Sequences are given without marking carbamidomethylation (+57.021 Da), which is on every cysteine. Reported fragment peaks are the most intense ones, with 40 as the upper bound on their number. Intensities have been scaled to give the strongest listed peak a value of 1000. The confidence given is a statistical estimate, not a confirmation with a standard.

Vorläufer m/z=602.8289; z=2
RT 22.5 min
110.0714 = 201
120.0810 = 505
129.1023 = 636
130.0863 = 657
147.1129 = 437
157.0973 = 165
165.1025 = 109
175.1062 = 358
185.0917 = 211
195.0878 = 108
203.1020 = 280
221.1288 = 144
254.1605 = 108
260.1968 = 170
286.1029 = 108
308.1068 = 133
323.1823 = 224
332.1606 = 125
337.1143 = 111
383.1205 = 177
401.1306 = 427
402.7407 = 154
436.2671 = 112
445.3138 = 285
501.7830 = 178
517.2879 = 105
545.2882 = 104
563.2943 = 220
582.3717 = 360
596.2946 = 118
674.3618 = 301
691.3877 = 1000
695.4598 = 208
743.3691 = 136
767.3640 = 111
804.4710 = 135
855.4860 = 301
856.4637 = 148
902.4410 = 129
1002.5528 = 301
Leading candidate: TTFCLHGKLK
Match confidence: 0.99
Elemental formula: C54H89N15O14S | Calculated mass: 1203.6434 Da | Precursor mass error: -0.1 ppm | Cleavages seen: 7 of 9 | Measured neutral mass: 1203.643 Da | Order taken from the database: G7-K8
Peak identities: 110.07 H immonium; 120.08 F immonium; 129.10 y1-H2O; 130.09 y1-NH3; 147.11 y1; 175.11 a2; 185.09 b2-H2O; 195.09 HG internal; 203.10 b2; 260.20 y2; 308.11 FC internal; 323.18 HGK internal; 332.16 b3-H2O; 436.27 LHGK internal; 445.31 y4; 501.78 y8++; 582.37 y5; 695.46 y6; 855.49 y7; 1002.55 y8

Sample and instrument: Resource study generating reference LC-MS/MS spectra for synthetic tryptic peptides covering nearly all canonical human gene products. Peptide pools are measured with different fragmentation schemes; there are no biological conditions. Conditions of this sample: run type: standard. Fragmented using HCD. Sample: chemically synthesised peptides.